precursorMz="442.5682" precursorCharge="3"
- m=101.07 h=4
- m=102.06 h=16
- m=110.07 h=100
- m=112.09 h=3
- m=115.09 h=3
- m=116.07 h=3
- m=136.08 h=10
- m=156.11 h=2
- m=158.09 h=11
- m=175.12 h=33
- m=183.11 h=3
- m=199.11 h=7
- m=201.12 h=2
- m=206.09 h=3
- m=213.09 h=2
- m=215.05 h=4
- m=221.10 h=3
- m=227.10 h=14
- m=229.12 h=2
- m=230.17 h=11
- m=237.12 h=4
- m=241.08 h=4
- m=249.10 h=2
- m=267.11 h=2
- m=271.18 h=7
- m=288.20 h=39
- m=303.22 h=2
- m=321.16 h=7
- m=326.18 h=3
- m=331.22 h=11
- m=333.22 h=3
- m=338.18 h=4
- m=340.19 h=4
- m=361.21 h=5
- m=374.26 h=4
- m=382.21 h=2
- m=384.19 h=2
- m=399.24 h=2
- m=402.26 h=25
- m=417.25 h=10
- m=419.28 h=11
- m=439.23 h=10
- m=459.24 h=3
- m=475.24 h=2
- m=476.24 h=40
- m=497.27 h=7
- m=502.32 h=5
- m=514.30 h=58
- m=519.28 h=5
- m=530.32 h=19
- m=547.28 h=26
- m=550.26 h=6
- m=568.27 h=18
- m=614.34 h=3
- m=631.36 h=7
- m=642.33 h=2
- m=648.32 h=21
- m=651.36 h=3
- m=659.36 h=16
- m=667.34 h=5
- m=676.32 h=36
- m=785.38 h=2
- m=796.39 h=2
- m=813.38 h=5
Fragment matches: 175.12 (y1), 338.18 (y2), 439.23 (y3), 568.27 (y4), 667.34 (y5), 796.39 (y6), 331.22 (b1), 402.26 (b2), 530.32 (b3), 659.36 (b4), 158.09 (y1-17), 321.16 (y2-17), 550.26 (y4-18), 642.33 (b4-17), 303.22 (a1), 374.26 (a2), 502.32 (a3), 631.36 (a4), 101.07 (Q immonium), 102.06 (E immonium), 112.09 (R-17 immonium), 136.08 (Y immonium), 230.17 (intact tag)
Peptide call: [+229.1629]-TAQEVETYR (99%)
Elemental formula: C54[13C]4H93N14[15N]O20; Monoisotopic mass: 1324.6826 Da; Matched intensity: 34%; Bonds covered: 8 of 8; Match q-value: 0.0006

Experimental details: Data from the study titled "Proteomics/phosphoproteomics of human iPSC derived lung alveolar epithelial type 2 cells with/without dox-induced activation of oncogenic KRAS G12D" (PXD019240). The sample originates from Homo sapiens. Sample details: strain: iPSC line with NKX2-1 GFP and SFTPC tdTomato reporters; material: iPSC-derived alveolar epithelial type 2 cells; genotype: doxycycline-inducible KRAS G12D in AAVS1; extract: whole proteome; tmt mix: doxycycline vs vehicle. The peptides result from digestion with trypsin. Instrument = Q Exactive HF-X. Fragments with a clear isotope pattern were recalculated as singly charged ions.